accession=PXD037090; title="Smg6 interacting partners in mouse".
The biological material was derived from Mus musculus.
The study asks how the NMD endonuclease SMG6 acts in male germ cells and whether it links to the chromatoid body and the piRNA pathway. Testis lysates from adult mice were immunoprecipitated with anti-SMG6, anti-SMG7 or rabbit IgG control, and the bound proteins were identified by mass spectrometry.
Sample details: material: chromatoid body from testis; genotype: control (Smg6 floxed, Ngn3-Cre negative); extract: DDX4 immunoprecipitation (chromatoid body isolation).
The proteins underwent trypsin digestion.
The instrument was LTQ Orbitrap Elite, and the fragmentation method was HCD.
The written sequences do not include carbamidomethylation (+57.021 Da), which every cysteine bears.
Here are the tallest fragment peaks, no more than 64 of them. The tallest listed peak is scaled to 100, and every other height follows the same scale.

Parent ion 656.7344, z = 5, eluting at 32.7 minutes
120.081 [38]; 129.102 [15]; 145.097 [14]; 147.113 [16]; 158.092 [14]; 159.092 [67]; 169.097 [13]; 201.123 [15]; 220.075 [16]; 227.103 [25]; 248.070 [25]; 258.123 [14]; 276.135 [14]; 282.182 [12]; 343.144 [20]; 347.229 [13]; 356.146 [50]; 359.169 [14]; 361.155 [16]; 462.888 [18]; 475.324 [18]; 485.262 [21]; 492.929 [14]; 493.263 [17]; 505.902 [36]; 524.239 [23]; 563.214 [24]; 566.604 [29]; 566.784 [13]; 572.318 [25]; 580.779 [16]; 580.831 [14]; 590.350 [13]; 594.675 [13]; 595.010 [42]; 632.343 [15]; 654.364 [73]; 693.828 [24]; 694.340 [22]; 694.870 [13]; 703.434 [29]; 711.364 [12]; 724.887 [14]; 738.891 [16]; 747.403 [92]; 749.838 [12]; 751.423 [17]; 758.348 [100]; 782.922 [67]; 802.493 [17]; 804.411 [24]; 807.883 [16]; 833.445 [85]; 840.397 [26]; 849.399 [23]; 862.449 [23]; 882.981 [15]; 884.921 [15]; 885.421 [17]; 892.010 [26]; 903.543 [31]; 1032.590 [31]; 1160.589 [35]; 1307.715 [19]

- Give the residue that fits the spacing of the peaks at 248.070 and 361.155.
  Between the peaks lies a gap of 113.085, matching leucine or isoleucine (L/I), for which the residue mass is 113.084.

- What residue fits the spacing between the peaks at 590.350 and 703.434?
  Spacing 113.084 -> leucine or isoleucine (L/I), residue mass 113.084.

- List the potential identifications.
  CSLSDIPHHIPEEVTAWFQETVLDKSLK (0.99)

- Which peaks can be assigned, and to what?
  147.113 y(1)+ +K
347.229 y(3)+ +SL
475.324 y(4)+ +K
590.350 y(5)+ +D
703.434 y(6)+ +L
903.543 y(8)+ +TV
1032.590 y(9)+ +E
580.831 y(10)++ +Q
1307.715 y(11)+ +F
654.364 y(11)++
747.403 y(12)++ +W
782.922 y(13)++ +A
833.445 y(14)++ +T
882.981 y(15)++ +V
248.070 b(2)+ +CS
361.155 b(3)+ +L
563.214 b(5)+ +SD
524.239 b(9)++
580.779 b(10)++ +I
693.828 b(12)++ +PE
462.888 b(12)+++
758.348 b(13)++ +E
505.902 b(13)+++
807.883 b(14)++ +V
129.102 y(1)-H2O+
572.318 y(10)-NH3++
738.891 y(12)-NH3++
343.144 b(3)-H2O+
849.399 b(15)-H2O++
884.921 b(16)-H2O++
220.075 a(2)+
201.123 int SL
227.103 int PE
258.123 int AW
276.135 int FQ
356.146 int PEE
359.169 int TAW
485.262 int IPHH
120.081 immonium F
159.092 immonium W
885.421 b(16)-H2O++ M+1

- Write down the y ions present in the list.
  y1, y3, y4, y5, y6, y8, y9, y10, y11, y12, y13, y14 and y15.